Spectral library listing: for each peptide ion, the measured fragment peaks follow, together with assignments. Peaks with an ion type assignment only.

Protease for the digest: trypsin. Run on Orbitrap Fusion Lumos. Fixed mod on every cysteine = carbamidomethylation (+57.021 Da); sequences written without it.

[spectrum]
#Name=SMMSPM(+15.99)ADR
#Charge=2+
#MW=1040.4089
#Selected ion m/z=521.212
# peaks
104.0527 <147> = immonium M
175.1187 <151> = y1
191.0847 <904> = a2
219.0796 <755> = b2
346.6566 <37> = y6++
350.1208 <85> = b3
444.2228 <39> = y4-CH4SO
508.2221 <42> = y4
541.2714 <430> = y5-CH4SO
605.2697 <999> = y5
628.3025 <472> = y6-CH4SO
692.3029 <573> = y6
759.3445 <771> = y7-CH4SO
805.3328 <45> = y7-H2O
823.3398 <667> = y7
Probability: 0.99

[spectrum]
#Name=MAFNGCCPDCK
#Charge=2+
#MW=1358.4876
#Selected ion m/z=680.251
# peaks
104.0527 <222> = immonium M
120.0806 <694> = immonium F
129.1021 <49> = y1-H2O
130.0853 <42> = y1-NH3
133.0428 <66> = immonium C(cam)
147.1124 <70> = y1
172.0717 <26> = internal-NG
175.0896 <600> = a2
191.1176 <109> = internal-AF-CO
203.0845 <483> = b2
213.0868 <24> = internal-PD
219.1124 <55> = internal-AF
234.1225 <40> = internal-FN-CO
262.1178 <127> = internal-FN
289.1318 <56> = y2-H2O
290.1150 <36> = y2-NH3
307.1427 <633> = y2
319.1390 <99> = internal-FNG
321.0686 <28> = internal-CC
332.1025 <53> = internal-NGC
350.1524 <124> = b3
373.1170 <176> = internal-CPD
378.0904 <49> = internal-GCC
422.1693 <107> = y3
447.1682 <24> = b4-NH3
479.1696 <25> = internal-FNGC
492.1336 <29> = internal-NGCC
501.2114 <120> = y4-H2O
504.1895 <29> = b5-NH3
519.2220 <999> = y4
521.2153 <31> = b5
533.1438 <42> = internal-CCPD
661.2437 <62> = y5-H2O
662.2284 <85> = y5-NH3
822.2595 <24> = y6-NH3
839.2834 <179> = y6
896.3043 <716> = y7
993.3179 <210> = y8-NH3
1010.3468 <562> = y8
1140.3931 <54> = y9-NH3
1157.4181 <272> = y9
1211.4191 <31> = y10-NH3
1228.4535 <124> = y10
Probability: 0.99

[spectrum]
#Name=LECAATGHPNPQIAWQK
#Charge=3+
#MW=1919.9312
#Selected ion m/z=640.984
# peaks
101.0705 <145> = immonium Q
102.0546 <100> = immonium E
110.0709 <246> = immonium H
129.1016 <209> = y1-H2O
130.0858 <117> = y1-NH3
133.0430 <254> = immonium C(cam)
147.1125 <208> = y1
159.0911 <240> = immonium W
204.0802 <166> = internal-CA-CO
212.1028 <90> = internal-PN
215.1386 <937> = a2
232.0746 <132> = internal-CA
242.1494 <117> = internal-QI
243.1338 <536> = b2
257.1606 <105> = y2-H2O
258.1441 <249> = y2-NH3
275.1699 <144> = y2
296.1340 <87> = internal-TGH
303.1132 <107> = internal-CAA
403.1629 <180> = b3
461.2486 <247> = y3
517.7274 <125> = b10-NH3++
532.2856 <411> = y4
645.3675 <97> = y5
759.8969 <257> = y14++
870.4818 <495> = y7
904.4241 <146> = y16++
1034.4363 <94> = b10-NH3
1081.5710 <999> = y9
1447.7407 <508> = y13
1678.8109 <660> = y15
Probability: 0.99